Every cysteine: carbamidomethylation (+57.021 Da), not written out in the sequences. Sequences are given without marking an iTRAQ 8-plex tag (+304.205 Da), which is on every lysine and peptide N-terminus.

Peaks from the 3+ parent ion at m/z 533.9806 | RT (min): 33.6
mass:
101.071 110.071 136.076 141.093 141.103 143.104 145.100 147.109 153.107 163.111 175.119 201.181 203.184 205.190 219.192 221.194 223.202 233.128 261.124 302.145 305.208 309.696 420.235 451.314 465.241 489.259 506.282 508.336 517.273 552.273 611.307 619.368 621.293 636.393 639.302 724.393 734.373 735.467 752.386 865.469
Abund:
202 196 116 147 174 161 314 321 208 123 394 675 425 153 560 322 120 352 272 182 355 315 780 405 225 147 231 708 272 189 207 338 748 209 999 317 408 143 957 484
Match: CSSILVQGK
Conf.: very strong, 99%
Not ruled out: none found
Chemical formula: C55[13C]14H122N18[15N]2O20S
Calculated mass: 1598.9275 Da
Precursor error: -4.7 ppm
Intensity explained: 50%
Cleavages seen: 8 of 8
Precursor neutral mass: 1598.920 Da
Order not fixed by the main ion series: none
Peaks accounted for:
639.302,b3
752.386,b4
621.293,b3-18
508.336,y2
865.469,b5
734.373,b4-18
451.314,y1
305.208,cleaved tag
619.368,y3-17
724.393,a4
465.241,b1
636.393,y3
611.307,a3
101.071,imm. Q
552.273,b2
735.467,y4

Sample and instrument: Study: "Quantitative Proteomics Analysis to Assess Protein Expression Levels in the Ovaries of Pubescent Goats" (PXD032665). Sample: Capra hircus. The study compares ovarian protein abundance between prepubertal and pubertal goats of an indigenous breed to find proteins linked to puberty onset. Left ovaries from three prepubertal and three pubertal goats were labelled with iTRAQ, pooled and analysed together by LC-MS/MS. The sample: strain: Anhui white goat; material: ovary; itraq mix: prepubertal and pubertal ovaries. Digestion of the proteins employed trypsin. Instrument | Q Exactive HF.